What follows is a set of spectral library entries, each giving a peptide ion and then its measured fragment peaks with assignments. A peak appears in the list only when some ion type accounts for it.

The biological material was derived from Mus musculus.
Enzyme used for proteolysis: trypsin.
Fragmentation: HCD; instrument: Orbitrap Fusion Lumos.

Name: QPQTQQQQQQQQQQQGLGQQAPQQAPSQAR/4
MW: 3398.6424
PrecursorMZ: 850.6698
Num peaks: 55
175.1187 5 y1
186.0871 7 int QG
198.1236 4 a2
226.1186 13 b2
257.1245 21 int QQ
279.6534 4 y5²⁺
299.1713 3 int QGL
314.1463 6 int QQG
337.1513 11 b3-NH3
340.1630 3 int QTQ-H2O
354.1776 12 b3
358.1732 3 int QTQ
384.1907 3 int QAPS
385.1840 16 int QQQ
425.2155 5 int QQAP
434.2264 3 y8-H2O²⁺
437.2148 4 b4-H2O
438.2007 6 b4-NH3
455.2253 4 b4
461.2478 4 y4
483.2459 5 y9-NH3²⁺
491.7577 16 y9²⁺
513.2426 7 int QQQQ
541.2739 5 y5-NH3
555.2883 3 a5
558.3007 45 y5
565.2726 6 b5-H2O
566.2616 7 b5-NH3
583.2845 6 b5
612.3096 4 y6-NH3
629.3372 24 y6
693.3325 5 b6-H2O
694.3221 8 b6-NH3
711.3434 6 b6
740.3705 8 y7-NH3
757.3956 25 y7
821.3904 6 b7-H2O
822.3809 9 b7-NH3
839.4018 7 b7
868.4263 7 y8-NH3
949.4513 6 b8-H2O
950.4410 7 b8-NH3
965.4811 7 y9-NH3
967.4636 6 b8
982.5057 100 y9
1053.5439 16 y10
1077.5067 5 b9-H2O
1078.4996 6 b9-NH3
1095.5179 5 b9
1181.6005 6 y11
1205.5637 4 b10-H2O
1206.5576 5 b10-NH3
1223.5789 4 b10
1333.6216 3 b11-H2O
1366.6799 5 y13
Probability correct: 0.99